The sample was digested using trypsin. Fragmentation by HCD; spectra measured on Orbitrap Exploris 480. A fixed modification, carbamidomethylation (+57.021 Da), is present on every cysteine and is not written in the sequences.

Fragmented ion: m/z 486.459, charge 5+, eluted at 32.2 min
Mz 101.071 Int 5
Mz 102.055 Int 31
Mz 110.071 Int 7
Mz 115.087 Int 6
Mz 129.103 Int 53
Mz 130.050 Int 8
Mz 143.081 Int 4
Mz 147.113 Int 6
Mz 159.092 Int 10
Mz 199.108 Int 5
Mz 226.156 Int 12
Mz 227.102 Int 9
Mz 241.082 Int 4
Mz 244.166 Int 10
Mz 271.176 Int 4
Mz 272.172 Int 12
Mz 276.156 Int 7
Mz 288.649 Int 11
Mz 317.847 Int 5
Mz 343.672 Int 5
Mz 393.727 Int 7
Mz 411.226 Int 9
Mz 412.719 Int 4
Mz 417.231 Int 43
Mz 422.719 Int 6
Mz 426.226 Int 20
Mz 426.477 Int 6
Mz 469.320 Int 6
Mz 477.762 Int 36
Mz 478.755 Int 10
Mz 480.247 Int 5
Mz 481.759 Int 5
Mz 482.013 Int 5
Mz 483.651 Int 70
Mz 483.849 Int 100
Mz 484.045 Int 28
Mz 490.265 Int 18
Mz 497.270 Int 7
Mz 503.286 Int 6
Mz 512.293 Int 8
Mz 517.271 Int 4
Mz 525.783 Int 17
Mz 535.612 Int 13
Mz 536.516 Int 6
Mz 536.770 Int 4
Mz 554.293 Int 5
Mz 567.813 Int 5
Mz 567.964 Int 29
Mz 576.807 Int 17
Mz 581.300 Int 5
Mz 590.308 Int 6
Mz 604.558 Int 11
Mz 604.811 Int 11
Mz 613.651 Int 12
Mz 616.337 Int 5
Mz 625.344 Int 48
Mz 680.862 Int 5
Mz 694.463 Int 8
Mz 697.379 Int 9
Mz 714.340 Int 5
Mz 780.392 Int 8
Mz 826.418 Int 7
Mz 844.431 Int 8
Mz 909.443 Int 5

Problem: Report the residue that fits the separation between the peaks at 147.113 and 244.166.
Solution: The gap is 97.053, which matches proline (P), residue mass 97.053.

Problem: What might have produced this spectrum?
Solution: AAKPEPKQEAEPEEEAPKPKPK
Confidence: confident

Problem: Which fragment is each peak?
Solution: 101.07 = immonium Q | 102.06 = immonium E | 115.09 = a2 | 129.10 = y1-H2O | 143.08 = b2 | 147.11 = y1 | 226.16 = y2-H2O | 244.17 = y2 | 271.18 = b3 | 417.23 = y11+++ | 426.23 = b12+++ | 480.25 = b5-NH3 | 490.27 = b9++ | 497.27 = b5 | 503.29 = y9-H2O++ | 512.29 = y9++ | 517.27 = b10-NH3++ | 525.78 = b10++ | 554.29 = PKQEA internal | 567.81 = y10-H2O++ | 581.30 = b11-H2O++ | 590.31 = b11++ | 616.34 = y11-H2O++ | 625.34 = y11++ | 680.86 = y12-H2O++ | 694.46 = y6

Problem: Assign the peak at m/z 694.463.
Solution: The peak at m/z 694.463 belongs to y6, i.e. the last 6 residues (PKPKPK), charge 1+.

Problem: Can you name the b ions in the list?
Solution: b2, b3, b5, b9, b10, b11 and b12.

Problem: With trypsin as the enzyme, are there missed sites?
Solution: Yes: after K7 (1 in all).

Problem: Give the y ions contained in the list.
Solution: y1, y2, y6, y9 and y11.